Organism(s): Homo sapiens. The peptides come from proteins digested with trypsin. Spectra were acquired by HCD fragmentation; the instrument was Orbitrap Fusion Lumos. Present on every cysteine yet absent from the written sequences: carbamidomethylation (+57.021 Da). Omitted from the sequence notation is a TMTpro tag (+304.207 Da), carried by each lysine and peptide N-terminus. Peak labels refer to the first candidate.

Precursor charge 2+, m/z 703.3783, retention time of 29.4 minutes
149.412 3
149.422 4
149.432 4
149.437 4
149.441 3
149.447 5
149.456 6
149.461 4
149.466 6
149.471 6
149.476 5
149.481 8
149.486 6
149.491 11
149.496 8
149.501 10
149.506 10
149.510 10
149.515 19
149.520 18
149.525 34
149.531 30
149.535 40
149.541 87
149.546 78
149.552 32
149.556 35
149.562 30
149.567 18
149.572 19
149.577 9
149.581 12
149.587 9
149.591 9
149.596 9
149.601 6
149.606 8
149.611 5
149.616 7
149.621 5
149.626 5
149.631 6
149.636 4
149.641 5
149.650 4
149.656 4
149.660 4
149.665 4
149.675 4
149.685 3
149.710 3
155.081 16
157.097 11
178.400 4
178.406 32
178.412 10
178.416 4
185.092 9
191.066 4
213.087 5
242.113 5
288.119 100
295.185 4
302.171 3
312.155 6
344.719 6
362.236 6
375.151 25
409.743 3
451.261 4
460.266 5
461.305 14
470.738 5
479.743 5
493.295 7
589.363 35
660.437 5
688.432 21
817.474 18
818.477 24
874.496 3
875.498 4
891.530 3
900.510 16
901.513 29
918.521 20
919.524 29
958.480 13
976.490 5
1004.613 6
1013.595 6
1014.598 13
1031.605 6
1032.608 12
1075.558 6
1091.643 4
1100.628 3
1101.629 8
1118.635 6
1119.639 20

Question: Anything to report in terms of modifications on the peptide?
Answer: None.

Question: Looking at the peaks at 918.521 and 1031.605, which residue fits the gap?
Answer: A residue mass of 113.084, that of leucine or isoleucine (L/I), matches the observed gap of 113.084.

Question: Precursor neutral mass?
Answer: Evaluating 2 × (m/z − 1.00728) gives 1404.742 Da.

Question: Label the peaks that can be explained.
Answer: 191.07 -> y2 | 288.12 -> y3 | 375.15 -> y4 | 362.24 -> b1 | 461.31 -> b2 | 589.36 -> b3 | 688.43 -> b4 | 817.47 -> b5 | 918.52 -> b6 | 1031.61 -> b7 | 1118.64 -> b8 | 900.51 -> b6-H2O | 1013.60 -> b7-H2O | 1100.63 -> b8-H2O | 660.44 -> a4 | 242.11 -> int(SPG) | 302.17 -> int(TIS)

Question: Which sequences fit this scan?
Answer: GVQVETISPGD
Posterior probability: 0.99

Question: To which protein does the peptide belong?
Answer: Peptidyl-prolyl cis-trans isomerase FKBP1A (FKBP1A, P62942), residues 2 to 12.